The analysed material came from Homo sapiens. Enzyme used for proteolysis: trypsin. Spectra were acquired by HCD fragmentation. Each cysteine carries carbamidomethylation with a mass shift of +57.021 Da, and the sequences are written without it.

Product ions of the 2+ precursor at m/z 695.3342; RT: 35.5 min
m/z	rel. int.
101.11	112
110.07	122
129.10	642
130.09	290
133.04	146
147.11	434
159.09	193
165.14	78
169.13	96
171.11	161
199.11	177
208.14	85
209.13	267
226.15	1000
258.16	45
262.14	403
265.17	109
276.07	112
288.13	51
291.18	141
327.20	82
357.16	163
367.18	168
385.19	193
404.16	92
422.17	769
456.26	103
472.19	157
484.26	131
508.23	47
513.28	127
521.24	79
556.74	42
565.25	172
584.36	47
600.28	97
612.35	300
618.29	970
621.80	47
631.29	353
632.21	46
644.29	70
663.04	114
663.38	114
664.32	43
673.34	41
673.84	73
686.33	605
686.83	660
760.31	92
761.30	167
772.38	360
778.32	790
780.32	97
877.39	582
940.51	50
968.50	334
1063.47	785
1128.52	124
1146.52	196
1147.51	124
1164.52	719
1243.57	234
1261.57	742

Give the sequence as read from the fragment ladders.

For precursor m/z 695.3342 and charge 2+: neutral mass 1388.654 Da.

The y-ion series, read from the C-terminus, with a start of 19.018 (water plus a proton):
y1 147.11: +128.09 = K
y2 262.14: +115.03 = D
y3 422.17: +160.03 = C(+57.02)
y4 521.24: +99.07 = V
y5 618.29: +97.05 = P
y6 778.32: +160.03 = C(+57.02)
y7 877.39: +99.07 = V
y8 1063.47: +186.08 = W
y9 1164.52: +101.05 = T
y10 1261.57: +97.05 = P
MH+ minus the last y ion: 128.09 = K

From a start of one proton (1.007), the b ions read from the N-terminal end:
b2 226.15: +225.14 = possibly K + P
b3 327.20: +101.05 = T
b4 513.28: +186.08 = W
b5 612.35: +99.07 = V
b6 772.38: +160.03 = C(+57.02)
b8 968.50: +196.12 = possibly P + V
b9 1128.52: +160.02 = C(+57.02)
From the end of the b ladder to the whole peptide (MH+, less water): 243.13 = possibly D + K, or R + S

For the matched peptide, KPTWVCPVCDK, the calculated mass is 1388.658 Da.

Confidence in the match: 0.99
Peak labels:
  147.11 y1
  262.14 y2
  422.17 y3
  521.24 y4
  618.29 y5
  778.32 y6
  877.39 y7
  1063.47 y8
  1164.52 y9
  1261.57 y10
  631.29 y10++
  226.15 b2
  327.20 b3
  513.28 b4
  612.35 b5
  772.38 b6
  968.50 b8
  1128.52 b9
  1243.57 b10
  129.10 y1-H2O
  130.09 y1-NH3
  404.16 y3-H2O
  600.28 y5-H2O
  760.31 y6-H2O
  761.30 y6-NH3
  208.14 b2-H2O
  209.13 b2-NH3
  101.11 a1
  584.36 a5
  940.51 a8
  686.33 precursor-H2O++
  686.83 precursor-NH3++
  171.11 int PT-CO
  199.11 int PT
  276.07 int CD
  288.13 int TW
  357.16 int VCP
  367.18 int PTW-H2O
  385.19 int PTW
  472.19 int PVCD
  484.26 int PTWV
  644.29 int PTWVC
  133.04 imm(C(cam))
  159.09 imm(W)